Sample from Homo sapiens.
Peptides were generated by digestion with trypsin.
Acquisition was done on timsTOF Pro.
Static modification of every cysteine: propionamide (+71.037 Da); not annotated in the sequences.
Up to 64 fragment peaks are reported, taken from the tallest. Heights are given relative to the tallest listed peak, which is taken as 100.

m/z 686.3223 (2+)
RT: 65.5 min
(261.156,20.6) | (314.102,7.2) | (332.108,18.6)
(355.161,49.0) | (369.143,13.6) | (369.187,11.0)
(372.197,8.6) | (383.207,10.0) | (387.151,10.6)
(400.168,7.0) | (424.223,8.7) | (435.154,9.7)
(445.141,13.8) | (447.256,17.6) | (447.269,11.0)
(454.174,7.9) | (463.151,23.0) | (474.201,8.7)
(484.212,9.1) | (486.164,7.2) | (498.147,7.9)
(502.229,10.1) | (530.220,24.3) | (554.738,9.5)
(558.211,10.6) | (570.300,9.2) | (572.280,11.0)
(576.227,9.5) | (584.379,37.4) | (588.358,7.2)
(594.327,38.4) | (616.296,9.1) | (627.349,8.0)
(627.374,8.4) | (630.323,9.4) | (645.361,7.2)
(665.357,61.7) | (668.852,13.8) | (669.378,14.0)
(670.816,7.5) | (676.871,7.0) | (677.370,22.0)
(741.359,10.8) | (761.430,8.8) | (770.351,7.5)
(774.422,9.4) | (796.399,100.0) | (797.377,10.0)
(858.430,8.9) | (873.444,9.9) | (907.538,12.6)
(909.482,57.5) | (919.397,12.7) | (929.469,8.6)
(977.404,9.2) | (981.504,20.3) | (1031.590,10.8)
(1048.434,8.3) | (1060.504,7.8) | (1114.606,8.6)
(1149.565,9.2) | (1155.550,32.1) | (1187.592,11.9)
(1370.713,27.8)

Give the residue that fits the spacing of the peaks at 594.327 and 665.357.
Delta = 71.030; match: alanine (A) (residue mass 71.037).

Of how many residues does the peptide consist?
12 residues long.

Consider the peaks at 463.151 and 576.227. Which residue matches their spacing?
The spacing of 113.076 matches leucine or isoleucine (L/I), whose residue mass is 113.084.

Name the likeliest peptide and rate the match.
ESDMIMAFSVNK (prob. 0.99)

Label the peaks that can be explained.
y2: 261.156
y4: 447.256
y5: 594.327
y6: 665.357
y7: 796.399
y8: 909.482
y10: 1155.550
b3: 332.108
b4: 463.151
b5: 576.227
b3-H2O: 314.102
b4-H2O: 445.141
a4: 435.154